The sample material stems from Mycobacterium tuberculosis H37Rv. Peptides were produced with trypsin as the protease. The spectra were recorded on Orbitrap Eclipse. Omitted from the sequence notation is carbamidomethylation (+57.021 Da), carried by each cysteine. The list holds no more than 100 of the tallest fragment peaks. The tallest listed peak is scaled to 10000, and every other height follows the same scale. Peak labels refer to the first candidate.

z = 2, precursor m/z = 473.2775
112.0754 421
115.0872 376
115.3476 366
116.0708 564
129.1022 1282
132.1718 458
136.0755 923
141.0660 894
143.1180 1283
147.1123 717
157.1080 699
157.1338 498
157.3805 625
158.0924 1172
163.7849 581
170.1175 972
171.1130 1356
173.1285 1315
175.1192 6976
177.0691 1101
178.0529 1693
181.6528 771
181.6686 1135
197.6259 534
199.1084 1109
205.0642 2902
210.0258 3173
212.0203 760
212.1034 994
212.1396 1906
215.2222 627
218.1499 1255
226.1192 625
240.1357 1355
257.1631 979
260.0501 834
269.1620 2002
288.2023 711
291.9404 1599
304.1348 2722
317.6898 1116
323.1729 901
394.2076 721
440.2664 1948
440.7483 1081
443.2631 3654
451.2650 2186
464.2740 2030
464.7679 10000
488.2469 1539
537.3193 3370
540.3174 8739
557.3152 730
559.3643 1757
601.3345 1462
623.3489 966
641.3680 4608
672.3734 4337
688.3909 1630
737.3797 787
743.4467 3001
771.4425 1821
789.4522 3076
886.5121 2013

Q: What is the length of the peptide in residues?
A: 8 residues long.

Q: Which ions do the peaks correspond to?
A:
175.1192,y1
559.3643,y5
688.3909,y6
789.4522,y7
488.2469,b4
601.3345,b5
672.3734,b6
771.4425,b7
157.1080,y1-18
158.0924,y1-17
257.1631,y2-17
743.4467,a7
464.2740,prec-18^2+
464.7679,prec-17^2+

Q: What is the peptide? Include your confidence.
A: RTETIAVR
Certainty: 0.99
Likely also present: M[+15.9949]GVTPPQAK, 2+, precursor 472.75. Ions: y1 147.1123, b2 205.0642, y2 218.1499, b3 304.1348, y4 443.2631, y5 540.3174, y6 641.3680